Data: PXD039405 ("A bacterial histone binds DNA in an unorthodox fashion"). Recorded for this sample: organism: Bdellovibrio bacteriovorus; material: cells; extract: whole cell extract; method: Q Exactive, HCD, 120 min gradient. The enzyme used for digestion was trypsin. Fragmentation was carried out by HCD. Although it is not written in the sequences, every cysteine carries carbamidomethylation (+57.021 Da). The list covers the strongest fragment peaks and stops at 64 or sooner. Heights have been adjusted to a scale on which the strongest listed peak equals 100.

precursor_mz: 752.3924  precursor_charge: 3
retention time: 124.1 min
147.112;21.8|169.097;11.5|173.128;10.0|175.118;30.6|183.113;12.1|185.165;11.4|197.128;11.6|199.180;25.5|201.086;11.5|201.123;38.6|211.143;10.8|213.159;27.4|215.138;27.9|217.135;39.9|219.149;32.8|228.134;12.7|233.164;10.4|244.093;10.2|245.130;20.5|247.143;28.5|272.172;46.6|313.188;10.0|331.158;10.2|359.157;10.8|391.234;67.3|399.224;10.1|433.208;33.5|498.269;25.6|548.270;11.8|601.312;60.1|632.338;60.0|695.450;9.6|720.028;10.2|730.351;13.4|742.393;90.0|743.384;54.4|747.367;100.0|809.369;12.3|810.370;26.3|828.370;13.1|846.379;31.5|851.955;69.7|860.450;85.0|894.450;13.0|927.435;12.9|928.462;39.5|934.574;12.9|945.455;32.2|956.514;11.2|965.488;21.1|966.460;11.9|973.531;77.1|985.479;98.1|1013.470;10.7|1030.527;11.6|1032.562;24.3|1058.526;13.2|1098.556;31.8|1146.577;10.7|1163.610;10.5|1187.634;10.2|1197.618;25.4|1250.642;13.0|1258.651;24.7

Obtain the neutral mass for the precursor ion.
2254.155 Da = 3 × (m/z − 1.00728).

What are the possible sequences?
- VTATEDTQVIVLGGEPFPEPR: high

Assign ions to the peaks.
- 175.118: y1
- 272.172: y2
- 498.269: y4
- 742.393: y6
- 928.462: y8
- 985.479: y9
- 1098.556: y10
- 1197.618: y11
- 201.123: b2
- 846.379: b8
- 945.455: b9
- 1058.526: b10
- 183.113: b2-H2O
- 828.370: b8-H2O
- 927.435: b9-H2O
- 173.128: a2
- 228.134: int(LGG)
- 244.093: int(GGE)

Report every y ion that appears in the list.
y1, y2, y4, y6, y8, y9, y10 and y11.

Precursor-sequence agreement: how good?
Taking 752.3900 as the calculated m/z, the error equals +3.2 ppm.

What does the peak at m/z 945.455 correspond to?
You are looking at b9 at m/z 945.455, which corresponds to the first 9 residues (VTATEDTQV), charge 1+.

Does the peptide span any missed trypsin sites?
Zero.